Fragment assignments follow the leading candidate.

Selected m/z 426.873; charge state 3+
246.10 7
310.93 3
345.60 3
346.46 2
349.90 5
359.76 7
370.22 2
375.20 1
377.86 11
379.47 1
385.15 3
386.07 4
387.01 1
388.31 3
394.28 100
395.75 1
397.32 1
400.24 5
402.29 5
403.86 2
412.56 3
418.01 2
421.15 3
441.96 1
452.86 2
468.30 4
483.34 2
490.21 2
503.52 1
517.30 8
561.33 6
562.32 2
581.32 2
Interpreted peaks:
490.21 → y4
561.33 → y5
349.90 → y6^2
385.15 → y7^2
581.32 → b3
359.76 → b4^2
452.86 → b6^2
517.30 → b7^2
483.34 → b3-H3PO4
310.93 → b4-H3PO4^2
403.86 → b6-H3PO4^2
468.30 → b7-H3PO4^2
394.28 → prec-H3PO4^3
562.32 → y5+i
Proposed peptide: [TMT6plex]-S[Phospho]LAHADEAR
Match confidence: confident
Modifications: a TMT 6/10/11-plex tag on the N-terminus and phosphorylation on S1 | Chemical formula: C47[13C]4H85N15[15N]O20P | Theoretical neutral mass: 1277.5968 Da | Cleavages seen: 6 of 8 | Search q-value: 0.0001 | From protein: Unconventional myosin-XVIIIa (Myo18a, Q9JMH9) | Neutral mass: 1277.597 Da

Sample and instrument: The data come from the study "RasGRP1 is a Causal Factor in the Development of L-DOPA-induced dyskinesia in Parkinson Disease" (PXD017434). The biological material was derived from Mus musculus. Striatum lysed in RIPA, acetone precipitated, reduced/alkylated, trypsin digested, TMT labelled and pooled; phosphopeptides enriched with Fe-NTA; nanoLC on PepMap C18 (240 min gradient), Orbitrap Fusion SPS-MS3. Experimental condition: material: striatum; treatment: L-DOPA; extract: phosphopeptide enrichment (Fe-NTA). Protease: trypsin. Instrument: Orbitrap Fusion, CID. Low-resolution MS/MS; allow 0.5 m/z on fragment masses.